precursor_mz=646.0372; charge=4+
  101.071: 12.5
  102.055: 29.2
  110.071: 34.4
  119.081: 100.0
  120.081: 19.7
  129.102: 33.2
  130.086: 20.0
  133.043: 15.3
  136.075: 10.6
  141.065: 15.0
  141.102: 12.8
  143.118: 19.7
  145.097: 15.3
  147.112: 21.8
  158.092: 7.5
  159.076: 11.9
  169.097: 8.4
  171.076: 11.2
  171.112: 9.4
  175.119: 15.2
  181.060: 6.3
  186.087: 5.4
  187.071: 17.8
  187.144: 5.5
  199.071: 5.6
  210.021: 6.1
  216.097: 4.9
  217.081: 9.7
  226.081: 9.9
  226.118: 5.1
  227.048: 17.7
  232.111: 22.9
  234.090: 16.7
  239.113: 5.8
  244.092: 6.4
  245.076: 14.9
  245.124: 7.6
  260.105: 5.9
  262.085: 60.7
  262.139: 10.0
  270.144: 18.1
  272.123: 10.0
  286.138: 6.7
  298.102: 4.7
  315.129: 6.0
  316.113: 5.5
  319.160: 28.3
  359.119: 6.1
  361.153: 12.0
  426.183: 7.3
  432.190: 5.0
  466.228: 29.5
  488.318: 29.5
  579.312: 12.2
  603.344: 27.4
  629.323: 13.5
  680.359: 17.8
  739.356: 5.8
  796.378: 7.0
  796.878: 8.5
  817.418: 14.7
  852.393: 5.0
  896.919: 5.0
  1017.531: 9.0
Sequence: TC[+57.0215]VADENAENC[+57.0215]DK[+57.0215]SIHTLFGDK, probability 40%; TC[+57.0215]VADENAENC[+57.0215]D[+57.0215]KSIHTLFGDK, probability 35%
Same sequence; the site is what is uncertain.
Measured neutral mass: 2580.120 Da
Annotation, taking the likeliest candidate: 102.06 -> immonium E, 110.07 -> immonium H, 120.08 -> immonium F, 129.10 -> y1-H2O, 130.09 -> y1-NH3, 133.04 -> immonium C(cam), 147.11 -> y1, 234.09 -> a2, 262.09 -> b2, 262.14 -> y2, 286.14 -> internal-VAD, 298.10 -> internal-ADE-H2O, 315.13 -> internal-ENA, 316.11 -> internal-ADE, 319.16 -> y3, 359.12 -> internal-DEN, 361.15 -> b3, 432.19 -> b4, 466.23 -> y4, 579.31 -> y5, 680.36 -> y6, 739.36 -> y12(2+), 796.38 -> y13(2+), 796.88 -> y13(2+) isotope, 817.42 -> y7, 852.39 -> y14-NH3(2+), 1017.53 -> y9

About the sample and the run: Source organism: Rattus norvegicus. The study defines the protein composition of scent marks deposited by female rats and compares it with voided urine and clitoral gland extracts to identify the tissue origin of scent proteins. Samples come from Brown Norway and Wistar Han laboratory females and from wild-caught females, and were analysed by label-free quantitative proteomics. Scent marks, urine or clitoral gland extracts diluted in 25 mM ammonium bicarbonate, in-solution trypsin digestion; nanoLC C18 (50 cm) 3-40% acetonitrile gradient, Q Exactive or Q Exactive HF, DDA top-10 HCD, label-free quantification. The sample: method: nanoLC-MS/MS, data-dependent acquisition, label-free. Cleaved with trypsin.